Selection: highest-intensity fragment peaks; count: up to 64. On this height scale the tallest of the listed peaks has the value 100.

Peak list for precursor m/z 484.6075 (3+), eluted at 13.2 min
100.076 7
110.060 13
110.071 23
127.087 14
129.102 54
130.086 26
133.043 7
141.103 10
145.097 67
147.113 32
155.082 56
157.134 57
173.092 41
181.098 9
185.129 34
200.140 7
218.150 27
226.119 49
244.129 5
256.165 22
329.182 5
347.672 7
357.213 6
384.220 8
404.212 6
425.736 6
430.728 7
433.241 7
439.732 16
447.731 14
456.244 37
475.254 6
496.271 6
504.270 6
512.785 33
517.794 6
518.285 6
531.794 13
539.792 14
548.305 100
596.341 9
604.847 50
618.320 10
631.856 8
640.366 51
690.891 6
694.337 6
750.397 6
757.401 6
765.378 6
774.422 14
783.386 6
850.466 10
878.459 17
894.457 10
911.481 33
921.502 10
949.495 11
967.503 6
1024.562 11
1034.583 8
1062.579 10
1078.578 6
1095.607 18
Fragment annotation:
m/z 147.113: y1
m/z 218.150: y2
m/z 433.241: y4
m/z 618.320: y6
m/z 774.422: y7
m/z 911.481: y8
m/z 456.244: y8^2
m/z 1024.562: y9
m/z 512.785: y9^2
m/z 1095.607: y10
m/z 548.305: y10^2
m/z 604.847: y11^2
m/z 640.366: y12^2
m/z 690.891: y13^2
m/z 173.092: b2
m/z 244.129: b3
m/z 357.213: b4
m/z 129.102: y1-H2O
m/z 130.086: y1-NH3
m/z 200.140: y2-H2O
m/z 329.182: y3-NH3
m/z 757.401: y7-NH3
m/z 894.457: y8-NH3
m/z 447.731: y8-NH3^2
m/z 504.270: y9-NH3^2
m/z 1078.578: y10-NH3
m/z 539.792: y10-NH3^2
m/z 631.856: y12-NH3^2
m/z 155.082: b2-H2O
m/z 226.119: b3-H2O
m/z 145.097: a2
m/z 157.134: internal AI-CO
m/z 185.129: internal AI
m/z 256.165: internal AIA
m/z 110.071: imm. H
Ranked matches: {"ATAIAIHRANSQAK": "99%"}
Formula: C61H106N22O19 | Theoretical neutral mass: 1450.8005 Da | Precursor error: +0.1 ppm | Share of listed intensity explained: 79% | Bonds covered: 11 of 13 | Neutral mass: 1450.801 Da | Order not fixed by the main ion series: A9-N10, S11-Q12

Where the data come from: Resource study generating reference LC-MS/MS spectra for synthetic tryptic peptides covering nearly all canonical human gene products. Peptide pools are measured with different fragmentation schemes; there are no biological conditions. Conditions of this sample: run type: standard. MS2 fragmentation method: HCD. Material: synthetic peptides.